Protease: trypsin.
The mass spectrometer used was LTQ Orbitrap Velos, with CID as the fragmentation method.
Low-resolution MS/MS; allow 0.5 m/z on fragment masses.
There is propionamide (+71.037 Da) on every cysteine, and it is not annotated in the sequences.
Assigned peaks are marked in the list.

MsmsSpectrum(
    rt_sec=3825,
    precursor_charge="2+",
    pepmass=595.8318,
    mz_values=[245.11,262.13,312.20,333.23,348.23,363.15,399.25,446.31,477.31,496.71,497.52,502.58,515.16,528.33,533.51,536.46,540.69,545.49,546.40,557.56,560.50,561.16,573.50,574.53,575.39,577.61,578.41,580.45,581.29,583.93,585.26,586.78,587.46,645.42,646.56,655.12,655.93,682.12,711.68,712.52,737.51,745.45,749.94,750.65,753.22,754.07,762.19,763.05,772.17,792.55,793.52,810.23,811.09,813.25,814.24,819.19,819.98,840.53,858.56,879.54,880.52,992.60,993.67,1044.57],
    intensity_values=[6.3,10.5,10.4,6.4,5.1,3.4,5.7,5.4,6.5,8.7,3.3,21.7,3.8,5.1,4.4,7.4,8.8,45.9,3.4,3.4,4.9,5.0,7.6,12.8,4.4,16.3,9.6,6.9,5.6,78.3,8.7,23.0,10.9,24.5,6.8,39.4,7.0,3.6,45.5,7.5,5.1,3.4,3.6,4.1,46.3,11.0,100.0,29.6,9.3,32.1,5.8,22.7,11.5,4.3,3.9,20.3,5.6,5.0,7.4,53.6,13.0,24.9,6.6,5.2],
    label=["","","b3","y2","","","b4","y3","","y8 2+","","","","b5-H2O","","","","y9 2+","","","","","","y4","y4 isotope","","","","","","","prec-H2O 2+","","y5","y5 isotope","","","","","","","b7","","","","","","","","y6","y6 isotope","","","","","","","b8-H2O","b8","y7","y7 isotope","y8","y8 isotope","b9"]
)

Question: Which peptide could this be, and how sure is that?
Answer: {"TPLSFAQLWK": "almost certain"}